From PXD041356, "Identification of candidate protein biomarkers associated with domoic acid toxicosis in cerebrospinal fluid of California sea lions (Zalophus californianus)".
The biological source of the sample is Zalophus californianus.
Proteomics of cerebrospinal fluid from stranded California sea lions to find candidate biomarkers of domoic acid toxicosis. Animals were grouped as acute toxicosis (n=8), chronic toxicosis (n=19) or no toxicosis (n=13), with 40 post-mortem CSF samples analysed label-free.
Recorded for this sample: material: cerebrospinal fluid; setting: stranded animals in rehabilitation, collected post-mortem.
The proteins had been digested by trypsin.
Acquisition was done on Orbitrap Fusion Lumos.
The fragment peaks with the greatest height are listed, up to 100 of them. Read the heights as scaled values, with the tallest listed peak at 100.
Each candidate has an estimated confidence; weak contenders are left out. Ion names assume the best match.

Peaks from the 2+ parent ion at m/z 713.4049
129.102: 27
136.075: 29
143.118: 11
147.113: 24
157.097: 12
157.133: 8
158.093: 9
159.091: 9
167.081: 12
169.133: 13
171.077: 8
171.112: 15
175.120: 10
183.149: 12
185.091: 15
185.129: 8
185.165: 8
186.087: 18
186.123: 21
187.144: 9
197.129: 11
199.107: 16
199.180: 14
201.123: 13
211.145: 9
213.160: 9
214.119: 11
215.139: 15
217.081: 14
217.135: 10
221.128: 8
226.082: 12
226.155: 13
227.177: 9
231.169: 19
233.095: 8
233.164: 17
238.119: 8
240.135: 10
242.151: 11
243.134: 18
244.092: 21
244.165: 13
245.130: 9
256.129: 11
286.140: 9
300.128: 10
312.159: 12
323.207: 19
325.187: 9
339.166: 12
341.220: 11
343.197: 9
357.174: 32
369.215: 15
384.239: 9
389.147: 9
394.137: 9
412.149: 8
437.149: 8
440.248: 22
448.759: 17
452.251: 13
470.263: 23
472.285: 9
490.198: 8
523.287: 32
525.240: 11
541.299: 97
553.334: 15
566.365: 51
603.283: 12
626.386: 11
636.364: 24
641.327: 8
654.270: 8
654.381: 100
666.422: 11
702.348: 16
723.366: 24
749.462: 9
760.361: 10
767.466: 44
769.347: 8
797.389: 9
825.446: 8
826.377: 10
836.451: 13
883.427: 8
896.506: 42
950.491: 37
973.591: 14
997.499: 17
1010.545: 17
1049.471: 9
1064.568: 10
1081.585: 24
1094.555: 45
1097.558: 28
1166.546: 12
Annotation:
* 231.169 = y2 +VL
* 199.107 = b2 +TP
* 286.140 = b3 +S
* 357.174 = b4 +A
* 470.263 = b5 +L
* 541.299 = b6 +A
* 654.381 = b7 +I
* 767.466 = b8 +L
* 896.506 = b9 +E
* 1010.545 = b10 +N
* 1081.585 = b11 +A
* 213.160 = y2-18
* 641.327 = y6-18
* 339.166 = b4-18
* 452.251 = b5-18
* 523.287 = b6-18
* 636.364 = b7-18
* 749.462 = b8-18
* 1064.568 = b11-17
* 171.112 = a2
* 626.386 = a7
* 238.119 = int(PSA-18)
* 256.129 = int(PSA)
* 300.128 = int(NAN)
* 343.197 = int(SALA)
* 369.215 = int(PSAL)
* 440.248 = int(PSALA)
* 553.334 = int(PSALAI)
Likeliest peptide: TPSALAILENANVL
How sure: confident
Alternative assignments: none close
Formula: C63H108N16O21
Monoisotopic mass: 1424.7875 Da
Error: +5.4 ppm
Explained intensity: 40%
Backbone bonds with an ion: 11 of 13
From protein: Fructose-bisphosphate aldolase (ALDOC, A0A6J2FPD2)
Residues: 158-171
Protein's organism: Zalophus californianus
Precursor neutral mass: 1424.795 Da
Specificity: one end was not made by the enzyme
Residues the ladder does not order: T1-P2, V13-L14